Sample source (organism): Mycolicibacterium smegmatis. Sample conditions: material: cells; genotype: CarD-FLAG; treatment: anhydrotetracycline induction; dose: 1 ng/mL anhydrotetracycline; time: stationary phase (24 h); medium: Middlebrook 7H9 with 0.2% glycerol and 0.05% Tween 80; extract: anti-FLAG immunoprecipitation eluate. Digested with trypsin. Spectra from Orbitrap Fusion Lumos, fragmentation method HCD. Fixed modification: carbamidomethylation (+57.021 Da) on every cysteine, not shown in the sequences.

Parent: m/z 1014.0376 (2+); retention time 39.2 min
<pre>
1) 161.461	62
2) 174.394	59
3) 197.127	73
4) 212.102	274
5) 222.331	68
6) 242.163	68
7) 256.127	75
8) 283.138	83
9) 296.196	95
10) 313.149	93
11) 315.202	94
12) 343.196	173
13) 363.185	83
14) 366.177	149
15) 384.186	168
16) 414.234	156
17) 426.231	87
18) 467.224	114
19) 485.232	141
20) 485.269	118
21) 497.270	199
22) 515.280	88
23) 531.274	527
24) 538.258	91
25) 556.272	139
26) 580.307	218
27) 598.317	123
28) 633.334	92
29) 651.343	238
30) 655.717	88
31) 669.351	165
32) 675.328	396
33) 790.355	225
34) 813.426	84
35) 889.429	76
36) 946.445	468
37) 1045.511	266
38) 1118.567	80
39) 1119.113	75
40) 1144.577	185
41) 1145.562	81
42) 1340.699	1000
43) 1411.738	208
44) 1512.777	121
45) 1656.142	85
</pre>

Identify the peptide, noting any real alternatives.
ASAIATTAPVVVGVDGSPASEK - 99%

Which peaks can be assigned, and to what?
363.185 [y3], 531.274 [y5], 675.328 [y7], 790.355 [y8], 889.429 [y9], 946.445 [y10], 1045.511 [y11], 1144.577 [y12], 1340.699 [y14], 1411.738 [y15], 1512.777 [y16], 343.196 [b4], 414.234 [b5], 515.280 [b6], 212.102 [b3-H2O], 497.270 [b6-H2O], 598.317 [b7-H2O], 669.351 [b8-H2O], 315.202 [a4], 197.127 [PV internal], 256.127 [SPA internal], 296.196 [PVV internal], 313.149 [GSPA internal]

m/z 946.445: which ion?
At m/z 946.445 the ion is y10, which denotes the last 10 residues (GVDGSPASEK), charge 1+.

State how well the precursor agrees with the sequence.
We calculate m/z 1014.0364, so the error is +1.2 ppm.

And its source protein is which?
UspA domain protein (MSMEI_3854, I7G3Z3), residues 155 to 176; number of other genes with the same peptide: 1.

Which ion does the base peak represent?
At m/z 1340.699 the ion is y14, which denotes the last 14 residues (PVVVGVDGSPASEK), charge 1+.